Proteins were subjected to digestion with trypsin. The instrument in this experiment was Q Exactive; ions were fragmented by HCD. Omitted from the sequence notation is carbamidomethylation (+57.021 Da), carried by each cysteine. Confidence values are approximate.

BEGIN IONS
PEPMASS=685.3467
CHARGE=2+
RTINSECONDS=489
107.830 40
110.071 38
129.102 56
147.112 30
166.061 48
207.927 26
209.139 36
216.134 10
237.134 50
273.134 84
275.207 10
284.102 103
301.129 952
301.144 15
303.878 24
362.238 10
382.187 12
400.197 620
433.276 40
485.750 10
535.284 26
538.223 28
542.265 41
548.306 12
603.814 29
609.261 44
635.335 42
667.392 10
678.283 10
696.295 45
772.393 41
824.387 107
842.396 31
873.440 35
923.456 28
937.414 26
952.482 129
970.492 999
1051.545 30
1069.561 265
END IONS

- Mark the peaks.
  970.49 (y9), 301.13 (b2), 400.20 (b3), 1069.56 (y10), 952.48 (y9-H2O), 273.13 (a2), 129.10 (y1-H2O), 237.13 (internal-HV), 609.26 (internal-PTHSDA), 635.34 (y6), 772.39 (y7), 433.28 (y4), 110.07 (imm. H), 209.14 (internal-HV-CO), 873.44 (y8), 147.11 (y1), 1051.55 (y10-H2O), 603.81 (y11++), 538.22 (internal-PTHSD), 937.41 (b8), 535.28 (y10++), 548.31 (y5), 382.19 (b3-H2O), 485.75 (y9++), 216.13 (internal-SK), 275.21 (y2), 362.24 (y3)

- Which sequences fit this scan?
  YHVPTHSDASKK 99%

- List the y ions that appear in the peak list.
  y1, y2, y3, y4, y5, y6, y7, y8, y9, y10 and y11.